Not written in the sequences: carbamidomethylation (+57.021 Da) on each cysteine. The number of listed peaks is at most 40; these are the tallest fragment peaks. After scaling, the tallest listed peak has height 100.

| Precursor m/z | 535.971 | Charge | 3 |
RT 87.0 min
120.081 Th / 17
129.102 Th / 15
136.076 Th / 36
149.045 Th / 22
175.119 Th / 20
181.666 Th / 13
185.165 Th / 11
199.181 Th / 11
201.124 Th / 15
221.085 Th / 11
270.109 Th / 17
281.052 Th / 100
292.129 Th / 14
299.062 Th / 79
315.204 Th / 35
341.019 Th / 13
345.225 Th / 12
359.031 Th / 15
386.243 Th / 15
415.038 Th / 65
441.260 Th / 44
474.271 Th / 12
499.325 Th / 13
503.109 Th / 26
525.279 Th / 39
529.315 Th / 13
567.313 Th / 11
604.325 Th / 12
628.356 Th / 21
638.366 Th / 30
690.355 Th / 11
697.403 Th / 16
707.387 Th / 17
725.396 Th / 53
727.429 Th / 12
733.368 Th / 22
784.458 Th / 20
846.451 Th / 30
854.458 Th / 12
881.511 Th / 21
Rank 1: VRPGDLSPGDLLAPAK
Probability: 99%
Also possible: none in contention
Calculated mass: 1604.8886 Da
Explained intensity: 39%
Cleavages seen: 7 of 15
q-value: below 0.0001
Source protein: Uncharacterized protein Rv0877 (Rv0877, P9WKR3)
Protein positions: 113-128
Assigned peaks: 120.081 -> b2-NH3^2+, 129.102 -> y1-H2O, 201.124 -> y2-NH3, 270.109 -> internal PGD, 315.204 -> y3, 386.243 -> y4, 441.260 -> y9^2+, 499.325 -> y5, 525.279 -> b5, 567.313 -> internal PGDLLA, 638.366 -> b6, 697.403 -> a7, 707.387 -> b7-H2O, 725.396 -> b7, 784.458 -> y8, 881.511 -> y9

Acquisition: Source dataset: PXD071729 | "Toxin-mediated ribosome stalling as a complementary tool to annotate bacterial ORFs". Source organism: Mycobacterium tuberculosis H37Rv. Protein cleavage by trypsin. The mass spectrometer used for acquisition was Orbitrap Eclipse.